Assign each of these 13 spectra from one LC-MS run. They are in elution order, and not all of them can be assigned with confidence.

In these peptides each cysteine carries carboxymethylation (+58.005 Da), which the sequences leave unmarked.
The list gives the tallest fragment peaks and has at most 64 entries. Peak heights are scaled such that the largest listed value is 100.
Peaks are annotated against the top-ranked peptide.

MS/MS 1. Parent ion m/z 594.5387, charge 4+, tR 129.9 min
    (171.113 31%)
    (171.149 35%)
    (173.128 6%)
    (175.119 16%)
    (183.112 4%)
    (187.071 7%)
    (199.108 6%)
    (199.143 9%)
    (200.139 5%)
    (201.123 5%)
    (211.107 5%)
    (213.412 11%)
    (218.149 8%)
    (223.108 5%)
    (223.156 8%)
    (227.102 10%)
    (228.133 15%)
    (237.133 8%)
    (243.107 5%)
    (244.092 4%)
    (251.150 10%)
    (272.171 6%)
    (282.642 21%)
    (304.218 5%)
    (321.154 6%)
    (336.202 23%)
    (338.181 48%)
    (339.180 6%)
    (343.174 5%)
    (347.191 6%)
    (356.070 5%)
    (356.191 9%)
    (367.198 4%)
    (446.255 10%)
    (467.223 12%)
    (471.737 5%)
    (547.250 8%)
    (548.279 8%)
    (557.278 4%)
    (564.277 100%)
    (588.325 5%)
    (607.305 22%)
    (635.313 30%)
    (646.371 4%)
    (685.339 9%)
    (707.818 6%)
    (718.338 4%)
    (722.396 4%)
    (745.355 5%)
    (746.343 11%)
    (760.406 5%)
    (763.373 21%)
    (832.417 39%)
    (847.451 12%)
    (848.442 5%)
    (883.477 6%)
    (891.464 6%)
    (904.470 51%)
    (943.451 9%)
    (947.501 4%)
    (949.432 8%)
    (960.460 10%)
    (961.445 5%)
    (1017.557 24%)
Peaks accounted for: 175.119 (y1 +R) | 338.181 (y2 +Y) | 467.223 (y3 +E) | 564.277 (y4 +P) | 282.642 (y4^2+) | 635.313 (y5 +A) | 763.373 (y6 +Q) | 949.432 (y8 +GE) | 199.143 (b2 +VV) | 336.202 (b3 +H) | 883.477 (b7) | 321.154 (y2-NH3) | 547.250 (y4-NH3) | 745.355 (y6-H2O) | 746.343 (y6-NH3) | 171.149 (a2) | 187.071 (int GE) | 199.108 (int PE-CO) | 223.156 (int HL-CO) | 227.102 (int PE) | 237.133 (int VH) | 244.092 (int DQ) | 251.150 (int HL) | 548.279 (int LYRN(deam))
Possible identities:
  VVHLYRN(deam)GKDQDGEQAPEYR | fairly high
PTMs: deamidation on N7
Formula: C102H155N31O35
Theoretical neutral mass: 2374.1302 Da
Mass error: -1.9 ppm
Matched intensity: 52%
Bond coverage: 10 of 19
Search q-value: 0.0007
Organism: Callithrix jacchus

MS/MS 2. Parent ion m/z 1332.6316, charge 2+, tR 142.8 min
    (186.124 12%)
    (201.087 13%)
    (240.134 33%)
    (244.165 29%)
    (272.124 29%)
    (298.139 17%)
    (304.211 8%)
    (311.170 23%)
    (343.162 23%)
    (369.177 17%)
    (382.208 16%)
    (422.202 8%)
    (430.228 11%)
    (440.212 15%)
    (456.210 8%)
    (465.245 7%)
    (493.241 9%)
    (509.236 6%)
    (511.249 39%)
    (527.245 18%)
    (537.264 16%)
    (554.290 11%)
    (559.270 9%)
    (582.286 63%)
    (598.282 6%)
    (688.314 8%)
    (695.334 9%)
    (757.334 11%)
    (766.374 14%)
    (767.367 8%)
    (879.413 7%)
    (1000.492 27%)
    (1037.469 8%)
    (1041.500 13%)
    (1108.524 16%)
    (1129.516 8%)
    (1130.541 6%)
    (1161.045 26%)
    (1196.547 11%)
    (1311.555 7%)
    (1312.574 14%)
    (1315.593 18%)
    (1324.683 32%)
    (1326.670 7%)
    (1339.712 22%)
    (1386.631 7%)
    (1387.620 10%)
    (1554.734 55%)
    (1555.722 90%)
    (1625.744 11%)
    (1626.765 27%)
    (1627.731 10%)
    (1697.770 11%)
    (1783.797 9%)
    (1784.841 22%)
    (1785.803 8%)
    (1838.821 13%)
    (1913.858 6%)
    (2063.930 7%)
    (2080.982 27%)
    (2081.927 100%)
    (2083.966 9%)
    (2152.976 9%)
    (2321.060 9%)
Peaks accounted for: 244.165 (y2 +PK) | 430.228 (y4 +GE) | 559.270 (y5 +E) | 688.314 (y6 +E) | 1000.492 (y9 +PSK) | 1129.516 (y10 +E) | 1315.593 (y12 +GE) | 1386.631 (y13 +A) | 1554.734 (y15 +PA) | 1625.744 (y16 +A) | 2080.982 (y21) | 272.124 (b3 +AAE) | 343.162 (b4 +A) | 440.212 (b5 +P) | 511.249 (b6 +A) | 582.286 (b7 +A) | 879.413 (b10 +PAE) | 1037.469 (b12 +SA) | 1108.524 (b13 +A) | 2063.930 (y21-NH3) | 422.202 (b5-H2O) | 493.241 (b6-H2O) | 554.290 (a7) | 240.134 (int APA) | 298.139 (int EAP) | 311.170 (int APAA) | 369.177 (int AEAP) | 456.210 (int PAESA) | 527.245 (int PAESAA) | 537.264 (int PAAPAE)
Possible identities:
  AAEAPAAPAESAAPAAGEEPSKEEGEPK selected as M+2 | high
PTMs: none
Formula: C112H176N30O45
Theoretical neutral mass: 2661.2406 Da
Matched intensity: 50%
Bond coverage: 16 of 27
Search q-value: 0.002
Organism: Callithrix jacchus

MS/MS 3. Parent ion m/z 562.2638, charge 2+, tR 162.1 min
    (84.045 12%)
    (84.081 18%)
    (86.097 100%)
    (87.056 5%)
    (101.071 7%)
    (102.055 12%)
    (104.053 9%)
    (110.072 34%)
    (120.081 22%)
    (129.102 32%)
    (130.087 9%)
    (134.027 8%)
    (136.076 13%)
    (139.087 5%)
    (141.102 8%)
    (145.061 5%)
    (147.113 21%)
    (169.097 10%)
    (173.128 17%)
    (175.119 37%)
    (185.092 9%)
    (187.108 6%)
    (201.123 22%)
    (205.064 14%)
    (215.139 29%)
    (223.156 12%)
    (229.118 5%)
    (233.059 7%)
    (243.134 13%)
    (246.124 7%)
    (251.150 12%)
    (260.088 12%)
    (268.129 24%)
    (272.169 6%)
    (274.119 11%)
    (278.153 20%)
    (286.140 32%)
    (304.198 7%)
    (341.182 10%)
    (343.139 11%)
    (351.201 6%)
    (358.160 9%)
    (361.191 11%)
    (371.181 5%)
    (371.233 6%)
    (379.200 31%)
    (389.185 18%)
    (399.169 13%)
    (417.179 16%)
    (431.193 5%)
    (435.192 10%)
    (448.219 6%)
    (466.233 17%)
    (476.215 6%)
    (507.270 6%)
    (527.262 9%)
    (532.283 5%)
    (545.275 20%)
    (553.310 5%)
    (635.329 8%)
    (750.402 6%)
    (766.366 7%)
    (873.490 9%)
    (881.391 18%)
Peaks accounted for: 175.119 (y1 +R) | 507.270 (y4 +NAF) | 635.329 (y5 +Q) | 766.366 (y6 +M) | 881.391 (y7 +D) | 243.134 (b2 +LE) | 358.160 (b3 +D) | 215.139 (a2) | 84.045 (imm. E-H2O) | 86.097 (imm. L/I) | 87.056 (imm. N) | 101.071 (imm. Q) | 102.055 (imm. E) | 104.053 (imm. M) | 120.081 (imm. F)
Possible identities:
  LEDMQNAFR | medium

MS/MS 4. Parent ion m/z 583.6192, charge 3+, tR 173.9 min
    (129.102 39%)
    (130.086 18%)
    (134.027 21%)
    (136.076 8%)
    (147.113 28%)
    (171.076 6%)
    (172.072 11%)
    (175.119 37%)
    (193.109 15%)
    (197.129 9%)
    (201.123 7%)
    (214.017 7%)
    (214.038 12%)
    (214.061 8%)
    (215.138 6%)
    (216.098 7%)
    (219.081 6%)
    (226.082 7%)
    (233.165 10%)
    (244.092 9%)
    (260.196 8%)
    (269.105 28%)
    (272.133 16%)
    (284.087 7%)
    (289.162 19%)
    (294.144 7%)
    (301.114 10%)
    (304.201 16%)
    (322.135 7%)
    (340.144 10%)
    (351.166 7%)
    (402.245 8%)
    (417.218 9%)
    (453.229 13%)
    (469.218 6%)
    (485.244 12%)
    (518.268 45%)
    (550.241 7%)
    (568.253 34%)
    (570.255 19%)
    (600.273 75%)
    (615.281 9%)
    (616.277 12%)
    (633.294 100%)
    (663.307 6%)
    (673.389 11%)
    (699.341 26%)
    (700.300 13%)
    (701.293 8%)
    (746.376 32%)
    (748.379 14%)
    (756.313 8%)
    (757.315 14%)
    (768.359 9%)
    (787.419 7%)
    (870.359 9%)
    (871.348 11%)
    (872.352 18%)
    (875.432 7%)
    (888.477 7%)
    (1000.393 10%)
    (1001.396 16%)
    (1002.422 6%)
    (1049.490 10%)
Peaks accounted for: 147.113 (y1 +K) | 260.196 (y2 +I) | 673.389 (y6) | 787.419 (y7 +N) | 888.477 (y8 +T) | 1049.490 (y9 +C) | 272.133 (b2 +DR) | 485.244 (b4 +VN) | 600.273 (b5 +D) | 699.341 (b6 +V) | 129.102 (y1-H2O) | 130.086 (y1-NH3) | 301.114 (int GQD)
Possible identities:
  DRVNDVCTNGQDLIK selected as M+1 | high
PTMs: only the fixed ones
Formula: C70H118N22O28S
Theoretical neutral mass: 1746.8207 Da
Matched intensity: 27%
Bond coverage: 9 of 14
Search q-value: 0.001

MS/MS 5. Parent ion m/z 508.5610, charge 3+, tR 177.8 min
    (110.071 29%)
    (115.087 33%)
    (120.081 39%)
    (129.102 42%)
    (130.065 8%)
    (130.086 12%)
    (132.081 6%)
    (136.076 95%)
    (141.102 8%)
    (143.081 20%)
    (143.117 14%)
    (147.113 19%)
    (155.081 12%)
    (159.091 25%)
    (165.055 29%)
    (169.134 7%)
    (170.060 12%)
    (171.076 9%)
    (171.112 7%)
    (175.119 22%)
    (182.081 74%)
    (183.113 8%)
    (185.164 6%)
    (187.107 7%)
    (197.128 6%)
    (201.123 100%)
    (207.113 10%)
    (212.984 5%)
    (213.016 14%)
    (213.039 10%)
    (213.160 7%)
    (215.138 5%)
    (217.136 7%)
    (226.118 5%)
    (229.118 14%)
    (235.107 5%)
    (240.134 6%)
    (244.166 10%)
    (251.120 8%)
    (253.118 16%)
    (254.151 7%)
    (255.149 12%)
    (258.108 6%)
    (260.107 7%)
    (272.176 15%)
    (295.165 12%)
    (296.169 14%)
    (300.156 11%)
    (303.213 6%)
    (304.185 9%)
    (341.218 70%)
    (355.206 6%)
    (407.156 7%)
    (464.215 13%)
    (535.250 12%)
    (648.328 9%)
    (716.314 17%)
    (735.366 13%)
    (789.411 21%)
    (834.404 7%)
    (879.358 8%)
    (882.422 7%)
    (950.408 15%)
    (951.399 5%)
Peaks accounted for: 147.113 (y1 +K) | 355.206 (y3 +HA) | 716.314 (y6 +CEA) | 879.358 (y7 +Y) | 950.408 (y8 +A) | 143.081 (b2 +AA) | 129.102 (y1-H2O) | 130.086 (y1-NH3) | 201.123 (y2-NH3) | 115.087 (a2) | 258.108 (int AAD) | 300.156 (int ADL) | 110.071 (imm. H) | 136.076 (imm. Y)
Possible identities:
  AAADLMAYCEAHAK selected as M+1 | medium

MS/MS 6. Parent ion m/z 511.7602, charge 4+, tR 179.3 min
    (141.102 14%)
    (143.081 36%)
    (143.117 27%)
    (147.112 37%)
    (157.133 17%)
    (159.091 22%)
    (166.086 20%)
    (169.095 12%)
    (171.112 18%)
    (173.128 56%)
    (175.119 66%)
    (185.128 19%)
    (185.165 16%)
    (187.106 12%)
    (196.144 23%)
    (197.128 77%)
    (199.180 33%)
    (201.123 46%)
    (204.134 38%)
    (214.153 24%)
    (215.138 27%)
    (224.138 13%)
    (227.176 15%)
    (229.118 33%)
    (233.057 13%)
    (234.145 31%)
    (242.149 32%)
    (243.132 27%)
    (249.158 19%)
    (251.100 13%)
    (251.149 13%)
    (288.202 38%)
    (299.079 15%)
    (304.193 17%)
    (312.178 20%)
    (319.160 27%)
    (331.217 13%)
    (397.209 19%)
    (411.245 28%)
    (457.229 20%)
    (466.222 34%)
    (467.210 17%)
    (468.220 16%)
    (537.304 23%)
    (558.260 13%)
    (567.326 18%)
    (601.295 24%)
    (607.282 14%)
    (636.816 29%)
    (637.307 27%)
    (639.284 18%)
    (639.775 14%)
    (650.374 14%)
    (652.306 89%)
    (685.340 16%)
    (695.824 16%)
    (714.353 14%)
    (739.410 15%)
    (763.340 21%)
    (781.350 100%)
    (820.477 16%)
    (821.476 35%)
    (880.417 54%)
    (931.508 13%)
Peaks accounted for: 175.119 (y1 +R) | 312.178 (y2 +H) | 411.245 (y3 +V) | 639.284 (y10^2+) | 695.824 (y11^2+ +L) | 242.149 (b2 +QI) | 650.374 (y6-CH4SO) | 607.282 (y10-CH4SO^2+) | 224.138 (b2-H2O) | 537.304 (b5-H2O) | 214.153 (a2)
Possible identities:
  QILEAVLHCHQM(ox)GVVHR | fairly high
PTMs: oxidation on M12
Formula: C87H142N28O25S2
Theoretical neutral mass: 2043.0142 Da
Mass error: -1.2 ppm
Matched intensity: 16%
Bond coverage: 6 of 16
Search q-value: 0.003
Termini: one end was not made by the enzyme

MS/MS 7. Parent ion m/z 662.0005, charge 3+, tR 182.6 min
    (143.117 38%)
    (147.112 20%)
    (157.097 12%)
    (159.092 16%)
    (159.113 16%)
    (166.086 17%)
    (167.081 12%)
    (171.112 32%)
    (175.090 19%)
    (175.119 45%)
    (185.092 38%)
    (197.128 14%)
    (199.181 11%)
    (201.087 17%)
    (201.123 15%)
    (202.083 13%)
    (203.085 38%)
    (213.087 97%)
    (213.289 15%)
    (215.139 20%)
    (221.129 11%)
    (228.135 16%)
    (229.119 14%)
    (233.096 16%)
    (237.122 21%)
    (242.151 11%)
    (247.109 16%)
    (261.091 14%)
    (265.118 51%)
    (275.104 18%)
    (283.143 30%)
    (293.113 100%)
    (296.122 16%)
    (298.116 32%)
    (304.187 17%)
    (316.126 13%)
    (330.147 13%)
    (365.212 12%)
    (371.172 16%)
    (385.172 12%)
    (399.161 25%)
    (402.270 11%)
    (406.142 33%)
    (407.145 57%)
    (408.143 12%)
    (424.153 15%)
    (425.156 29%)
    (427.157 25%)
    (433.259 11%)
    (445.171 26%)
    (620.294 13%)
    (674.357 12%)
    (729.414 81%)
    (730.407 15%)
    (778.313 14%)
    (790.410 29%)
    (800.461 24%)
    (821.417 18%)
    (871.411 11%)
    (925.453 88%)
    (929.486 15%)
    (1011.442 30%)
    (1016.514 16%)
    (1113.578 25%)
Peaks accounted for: 147.112 (y1 +K) | 402.270 (y4 +VGV) | 729.414 (y7 +PTE) | 365.212 (y7^2+) | 800.461 (y8 +A) | 929.486 (y9 +E) | 1016.514 (y10 +S) | 1113.578 (y11 +P) | 171.112 (b2 +AV) | 871.411 (b9) | 143.117 (a2)
Possible identities:
  AVINSAEDAPSEAPTEVGVK | fairly high
PTMs: none
Formula: C84H138N22O33
Theoretical neutral mass: 1982.9797 Da
Mass error: +0.0 ppm
Matched intensity: 18%
Bond coverage: 8 of 19
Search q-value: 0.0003
Organism: Callithrix jacchus
Termini: one end was not made by the enzyme

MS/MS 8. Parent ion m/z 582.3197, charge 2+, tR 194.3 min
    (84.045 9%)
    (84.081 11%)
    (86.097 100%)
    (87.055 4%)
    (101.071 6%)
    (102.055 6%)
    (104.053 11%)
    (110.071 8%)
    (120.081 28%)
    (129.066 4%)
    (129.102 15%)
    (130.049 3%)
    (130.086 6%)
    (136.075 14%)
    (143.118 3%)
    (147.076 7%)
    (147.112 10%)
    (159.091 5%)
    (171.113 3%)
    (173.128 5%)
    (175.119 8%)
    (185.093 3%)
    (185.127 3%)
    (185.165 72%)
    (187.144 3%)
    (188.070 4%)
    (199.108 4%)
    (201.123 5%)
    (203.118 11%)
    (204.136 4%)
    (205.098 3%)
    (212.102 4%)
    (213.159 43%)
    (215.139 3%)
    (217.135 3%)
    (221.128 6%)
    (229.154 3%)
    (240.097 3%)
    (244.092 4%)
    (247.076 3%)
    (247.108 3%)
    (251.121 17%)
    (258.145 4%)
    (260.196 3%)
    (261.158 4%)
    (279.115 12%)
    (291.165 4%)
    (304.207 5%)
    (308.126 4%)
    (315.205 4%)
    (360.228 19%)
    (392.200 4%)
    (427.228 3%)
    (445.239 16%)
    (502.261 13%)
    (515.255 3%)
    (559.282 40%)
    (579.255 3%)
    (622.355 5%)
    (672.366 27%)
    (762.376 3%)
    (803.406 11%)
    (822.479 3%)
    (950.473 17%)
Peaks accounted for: 147.112 (y1 +K) | 204.136 (y2 +G) | 291.165 (y3 +S) | 445.239 (y5 +PG) | 502.261 (y6 +G) | 559.282 (y7 +G) | 672.366 (y8 +I) | 803.406 (y9 +M) | 950.473 (y10 +F) | 213.159 (b2 +VI) | 360.228 (b3 +F) | 129.102 (y1-H2O) | 130.086 (y1-NH3) | 427.228 (y5-H2O) | 185.165 (a2) | 143.118 (int IG-CO) | 171.113 (int IG) | 212.102 (int GGP) | 251.121 (int FM-CO) | 261.158 (int IF) | 279.115 (int FM) | 392.200 (int IFM) | 84.081 (imm. K-NH3) | 86.097 (imm. L/I) | 104.053 (imm. M) | 120.081 (imm. F)
Possible identities:
  VIFMIGGPGSGK selected as M+1 | high
PTMs: none
Formula: C53H87N13O14S
Theoretical neutral mass: 1161.6216 Da
Matched intensity: 73%
Bond coverage: 9 of 11
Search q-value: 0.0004
Organism: Callithrix jacchus

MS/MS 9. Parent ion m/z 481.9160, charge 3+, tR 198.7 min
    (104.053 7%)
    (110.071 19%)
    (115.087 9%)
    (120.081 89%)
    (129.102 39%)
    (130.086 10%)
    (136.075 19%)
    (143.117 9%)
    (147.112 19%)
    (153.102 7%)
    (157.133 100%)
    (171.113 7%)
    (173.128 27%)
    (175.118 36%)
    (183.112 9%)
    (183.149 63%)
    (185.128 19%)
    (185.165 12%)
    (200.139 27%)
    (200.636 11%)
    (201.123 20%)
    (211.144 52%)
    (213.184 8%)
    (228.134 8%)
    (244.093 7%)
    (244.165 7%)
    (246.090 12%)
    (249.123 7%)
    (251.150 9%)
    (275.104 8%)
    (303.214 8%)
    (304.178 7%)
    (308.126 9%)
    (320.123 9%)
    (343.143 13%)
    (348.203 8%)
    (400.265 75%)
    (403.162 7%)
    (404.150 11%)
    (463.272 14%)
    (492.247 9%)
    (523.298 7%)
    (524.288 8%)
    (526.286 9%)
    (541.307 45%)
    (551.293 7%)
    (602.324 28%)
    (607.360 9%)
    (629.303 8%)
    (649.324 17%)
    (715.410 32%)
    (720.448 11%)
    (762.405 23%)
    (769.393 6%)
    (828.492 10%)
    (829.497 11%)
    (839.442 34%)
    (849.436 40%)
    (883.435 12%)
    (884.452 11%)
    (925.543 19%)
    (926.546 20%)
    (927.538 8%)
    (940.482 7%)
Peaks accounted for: 147.112 (y1 +K) | 308.126 (y2 +C) | 492.247 (y4 +IA) | 629.303 (y5 +H) | 839.442 (y7 +PL) | 940.482 (y8 +T) | 185.128 (b2 +AL) | 129.102 (y1-H2O) | 130.086 (y1-NH3) | 524.288 (b10-H2O^2+) | 157.133 (a2) | 320.123 (int N(deam)GF) | 348.203 (int PLH) | 110.071 (imm. H) | 120.081 (imm. F)
Possible identities:
  ALN(deam)GFTPLHIACK | medium

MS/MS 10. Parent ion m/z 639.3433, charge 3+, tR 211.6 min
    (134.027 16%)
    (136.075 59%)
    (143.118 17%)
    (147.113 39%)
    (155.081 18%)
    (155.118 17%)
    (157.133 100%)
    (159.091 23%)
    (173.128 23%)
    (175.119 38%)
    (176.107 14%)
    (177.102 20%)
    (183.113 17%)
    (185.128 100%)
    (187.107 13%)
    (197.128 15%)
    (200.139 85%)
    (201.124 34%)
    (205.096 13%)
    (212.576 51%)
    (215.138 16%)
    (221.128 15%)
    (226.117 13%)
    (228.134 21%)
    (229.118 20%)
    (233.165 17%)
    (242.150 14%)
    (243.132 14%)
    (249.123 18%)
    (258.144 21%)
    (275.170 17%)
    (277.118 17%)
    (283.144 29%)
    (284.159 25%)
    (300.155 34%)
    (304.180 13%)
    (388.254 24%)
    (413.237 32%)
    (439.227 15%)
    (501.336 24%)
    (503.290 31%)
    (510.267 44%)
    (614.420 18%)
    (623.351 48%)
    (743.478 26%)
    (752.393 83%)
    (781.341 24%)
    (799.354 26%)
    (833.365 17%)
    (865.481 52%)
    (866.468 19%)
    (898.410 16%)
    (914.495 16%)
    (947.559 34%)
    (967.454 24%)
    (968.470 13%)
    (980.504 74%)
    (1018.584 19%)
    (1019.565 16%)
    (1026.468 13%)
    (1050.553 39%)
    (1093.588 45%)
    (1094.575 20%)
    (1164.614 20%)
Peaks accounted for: 147.113 (y1 +K) | 275.170 (y2 +Q) | 388.254 (y3 +L) | 501.336 (y4 +L) | 614.420 (y5 +L) | 743.478 (y6 +E) | 947.559 (y8 +GF) | 1018.584 (y9 +A) | 799.354 (b8) | 898.410 (b9 +V) | 1026.468 (b11 +AG) | 258.144 (y2-NH3) | 226.117 (b2-H2O) | 781.341 (b8-H2O)
Possible identities:
  KDPQGN(deam)GTVAGFELLLQK | fairly high
PTMs: deamidation on N6
Formula: C85H138N22O28
Theoretical neutral mass: 1915.0051 Da
Mass error: +1.6 ppm
Matched intensity: 17%
Bond coverage: 10 of 17

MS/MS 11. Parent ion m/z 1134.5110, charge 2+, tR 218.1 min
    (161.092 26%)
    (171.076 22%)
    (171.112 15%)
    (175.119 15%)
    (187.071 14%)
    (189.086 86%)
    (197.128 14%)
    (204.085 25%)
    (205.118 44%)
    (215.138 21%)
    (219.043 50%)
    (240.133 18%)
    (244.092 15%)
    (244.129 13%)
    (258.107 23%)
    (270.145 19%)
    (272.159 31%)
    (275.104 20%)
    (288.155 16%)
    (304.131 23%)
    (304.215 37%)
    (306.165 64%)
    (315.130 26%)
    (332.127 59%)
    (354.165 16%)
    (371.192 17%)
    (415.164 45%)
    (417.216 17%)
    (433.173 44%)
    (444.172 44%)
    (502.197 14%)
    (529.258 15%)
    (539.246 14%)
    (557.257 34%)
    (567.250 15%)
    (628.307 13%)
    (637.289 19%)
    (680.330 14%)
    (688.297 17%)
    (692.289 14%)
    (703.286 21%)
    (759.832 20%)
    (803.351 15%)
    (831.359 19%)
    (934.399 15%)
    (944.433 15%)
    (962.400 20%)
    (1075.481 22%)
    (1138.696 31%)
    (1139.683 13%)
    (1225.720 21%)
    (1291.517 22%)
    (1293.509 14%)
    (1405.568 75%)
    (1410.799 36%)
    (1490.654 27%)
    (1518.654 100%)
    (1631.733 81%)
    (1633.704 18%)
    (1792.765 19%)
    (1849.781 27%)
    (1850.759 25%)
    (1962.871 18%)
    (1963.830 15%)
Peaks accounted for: 205.118 (y2 +SV) | 306.165 (y3 +T) | 637.289 (y6 +CGI) | 187.071 (b2 +AD) | 315.130 (b3 +Q) | 444.172 (b4 +E) | 557.257 (b5 +L) | 688.297 (b6 +M) | 1291.517 (b11) | 1405.568 (b12 +N) | 703.286 (b12^2+) | 1518.654 (b13 +I) | 759.832 (b13^2+) | 1631.733 (b14 +I) | 1792.765 (b15 +C) | 1849.781 (b16 +G) | 1962.871 (b17 +I) | 288.155 (y3-H2O) | 539.246 (b5-H2O) | 934.399 (b8-H2O) | 529.258 (a5) | 1490.654 (a13) | 161.092 (int TS-CO) | 171.076 (int TS-H2O) | 171.112 (int GI) | 189.086 (int TS) | 197.128 (int IT-H2O) | 215.138 (int IT) | 219.043 (int CG) | 244.092 (int DQ) | 258.107 (int QE) | 272.159 (int GIT) | 275.104 (int IC) | 332.127 (int ICG) | 371.192 (int QEL) | 433.173 (int CGIT)
Possible identities:
  ADQELMTYSHDNIICGITSV | high
PTMs: only the fixed ones
Formula: C95H150N24O36S2
Theoretical neutral mass: 2267.0086 Da
Mass error: -0.5 ppm
Matched intensity: 68%
Bond coverage: 13 of 19
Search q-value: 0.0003
Organism: Mus musculus
Termini: one end was not made by the enzyme

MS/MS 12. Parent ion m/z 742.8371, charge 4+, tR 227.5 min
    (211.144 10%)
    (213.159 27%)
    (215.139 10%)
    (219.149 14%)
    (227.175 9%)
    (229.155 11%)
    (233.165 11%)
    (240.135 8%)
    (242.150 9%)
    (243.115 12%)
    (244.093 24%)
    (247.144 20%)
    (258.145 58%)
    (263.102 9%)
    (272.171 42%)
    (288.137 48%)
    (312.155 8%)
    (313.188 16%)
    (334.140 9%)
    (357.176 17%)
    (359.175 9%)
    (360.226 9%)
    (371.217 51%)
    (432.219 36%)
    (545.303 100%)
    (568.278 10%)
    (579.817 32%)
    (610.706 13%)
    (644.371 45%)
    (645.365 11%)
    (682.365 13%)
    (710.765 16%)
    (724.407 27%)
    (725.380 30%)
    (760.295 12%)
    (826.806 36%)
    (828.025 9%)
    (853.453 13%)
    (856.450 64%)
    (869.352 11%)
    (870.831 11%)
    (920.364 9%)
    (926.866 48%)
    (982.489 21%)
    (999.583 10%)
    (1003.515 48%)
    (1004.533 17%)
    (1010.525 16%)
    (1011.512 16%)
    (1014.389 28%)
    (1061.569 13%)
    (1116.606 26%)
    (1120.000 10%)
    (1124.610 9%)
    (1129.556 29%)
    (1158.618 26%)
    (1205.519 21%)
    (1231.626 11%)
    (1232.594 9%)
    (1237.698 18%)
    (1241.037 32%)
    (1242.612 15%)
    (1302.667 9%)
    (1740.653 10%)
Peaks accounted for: 432.219 (y3 +QER) | 545.303 (y4 +I) | 644.371 (y5 +V) | 371.217 (y6^2+ +P) | 856.450 (y7 +D) | 1003.515 (y8 +F) | 1116.606 (y9 +L) | 1231.626 (y10 +D) | 1302.667 (y11 +A) | 1205.519 (y20^2+) | 1241.037 (y21^2+ +A) | 258.145 (b3 +TVG) | 240.135 (b3-H2O) | 213.159 (int VI) | 219.149 (int VF-CO) | 242.150 (int IQ) | 244.093 (int AGD) | 247.144 (int VF) | 263.102 (int FD) | 288.137 (int VGM) | 312.155 (int DPV) | 334.140 (int FAD) | 359.175 (int GMVA)
Possible identities:
  TVGMVAGDEETYEVFADLFDPVIQER, carrying a calcium ion in place of two protons (+37.947 Da) at an undetermined site | fairly high

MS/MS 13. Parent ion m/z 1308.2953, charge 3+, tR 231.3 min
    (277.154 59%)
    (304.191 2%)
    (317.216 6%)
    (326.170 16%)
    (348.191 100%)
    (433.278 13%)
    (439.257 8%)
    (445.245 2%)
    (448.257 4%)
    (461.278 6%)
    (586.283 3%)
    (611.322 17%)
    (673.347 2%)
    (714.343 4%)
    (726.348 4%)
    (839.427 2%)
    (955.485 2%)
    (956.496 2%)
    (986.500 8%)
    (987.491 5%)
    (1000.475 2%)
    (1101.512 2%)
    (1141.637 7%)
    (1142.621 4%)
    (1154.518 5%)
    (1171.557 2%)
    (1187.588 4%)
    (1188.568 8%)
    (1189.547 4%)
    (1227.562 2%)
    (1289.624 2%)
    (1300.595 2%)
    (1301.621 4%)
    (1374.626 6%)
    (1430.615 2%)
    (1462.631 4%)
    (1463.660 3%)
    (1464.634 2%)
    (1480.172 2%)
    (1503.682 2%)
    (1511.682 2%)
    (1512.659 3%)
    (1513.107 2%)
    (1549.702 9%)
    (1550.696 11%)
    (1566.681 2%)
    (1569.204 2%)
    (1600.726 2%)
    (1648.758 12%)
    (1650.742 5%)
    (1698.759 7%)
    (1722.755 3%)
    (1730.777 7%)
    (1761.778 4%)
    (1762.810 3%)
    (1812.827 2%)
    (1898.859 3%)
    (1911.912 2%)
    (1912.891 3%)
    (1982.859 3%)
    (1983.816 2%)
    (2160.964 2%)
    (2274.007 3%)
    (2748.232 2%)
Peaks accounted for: 317.216 (y3 +GIK) | 448.257 (y4 +M) | 611.322 (y5 +Y) | 726.348 (y6 +D) | 839.427 (y7 +L) | 986.500 (y8 +F) | 1101.512 (y9 +D) | 1188.568 (y10 +S) | 1301.621 (y11 +I) | 1462.631 (y12 +C) | 1549.702 (y13 +S) | 1648.758 (y14 +V) | 2160.964 (y18) | 1511.682 (y26^2+) | 1730.777 (y30^2+) | 277.154 (b2 +IY) | 348.191 (b3 +A) | 461.278 (b4 +I) | 1171.557 (y10-NH3) | 433.278 (a4) | 326.170 (int PVE) | 439.257 (int IPVE) | 445.245 (int YAIP) | 714.343 (int PVEIM(ox)Q) | 1550.696 (y13 isotope)
Possible identities:
  IYAIPVEIM(ox)QGTGEELFDHIVSCISDFLDYMGIK selected as M+2 | high
PTMs: oxidation on M9
Formula: C177H270N38O56S3
Theoretical neutral mass: 3919.8610 Da
Matched intensity: 72%
Bond coverage: 17 of 33
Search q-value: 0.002
Organism: Callithrix jacchus

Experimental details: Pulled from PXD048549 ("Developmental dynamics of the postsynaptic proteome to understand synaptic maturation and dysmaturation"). Organisms in this study: Callithrix jacchus and Mus musculus. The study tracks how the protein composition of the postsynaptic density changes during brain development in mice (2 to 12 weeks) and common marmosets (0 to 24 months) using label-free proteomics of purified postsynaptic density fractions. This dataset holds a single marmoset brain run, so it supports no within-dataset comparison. Experimental condition: health: normal; time: adult; extract: postsynaptic density fraction. Cleavage enzyme: trypsin. Fragmentation was carried out by HCD, with Q Exactive HF-X as the instrument.